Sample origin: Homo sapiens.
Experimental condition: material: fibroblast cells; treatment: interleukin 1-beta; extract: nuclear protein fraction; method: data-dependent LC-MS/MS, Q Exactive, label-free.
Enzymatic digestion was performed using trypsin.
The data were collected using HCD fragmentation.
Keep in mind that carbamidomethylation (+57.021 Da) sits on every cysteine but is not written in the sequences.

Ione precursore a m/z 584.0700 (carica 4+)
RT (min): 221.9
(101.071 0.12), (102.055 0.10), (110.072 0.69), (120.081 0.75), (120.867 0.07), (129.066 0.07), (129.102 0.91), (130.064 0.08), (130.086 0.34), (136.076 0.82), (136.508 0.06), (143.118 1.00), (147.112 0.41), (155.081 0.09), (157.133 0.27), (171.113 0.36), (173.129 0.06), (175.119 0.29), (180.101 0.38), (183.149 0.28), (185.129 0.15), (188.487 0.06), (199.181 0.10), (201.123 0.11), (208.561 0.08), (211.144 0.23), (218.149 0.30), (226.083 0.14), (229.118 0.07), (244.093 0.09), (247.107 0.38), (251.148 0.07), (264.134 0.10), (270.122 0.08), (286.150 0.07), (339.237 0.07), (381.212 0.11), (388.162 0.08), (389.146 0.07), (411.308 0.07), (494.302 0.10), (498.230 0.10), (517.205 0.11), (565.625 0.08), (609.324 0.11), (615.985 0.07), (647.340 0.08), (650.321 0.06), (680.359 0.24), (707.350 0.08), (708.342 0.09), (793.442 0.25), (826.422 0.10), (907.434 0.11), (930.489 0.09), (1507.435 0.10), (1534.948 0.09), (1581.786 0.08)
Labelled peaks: y1 +K (147.11) | y2 +A (218.15) | y3 +Y (381.21) | y4 +I (494.30) | y5 +D (609.32) | y6 +A (680.36) | y7 +L (793.44) | b2 +AV (171.11) | y1-18 (129.10) | y1-17 (130.09) | y2-17 (201.12) | a2 (143.12) | int LA-28 (157.13) | int PL-28 (183.15) | int LA (185.13) | int PL (211.14) | int DI (229.12) | int LH (251.15) | int PLK (339.24) | imm(Q) (101.07) | imm(E) (102.06) | imm(H) (110.07) | imm(F) (120.08) | imm(Y) (136.08)
Proposed sequence: AVQYN(deam)EPLKVFLHLADIYAK, 0.50 / AVQ(deam)YNEPLKVFLHLADIYAK, 0.30 / AVQYNEPLKVFLHLADIYAK via the M+1 peak, 0.05
From protein: Protein RRP5 homolog (PDCD11, Q14690) | Organism: Homo sapiens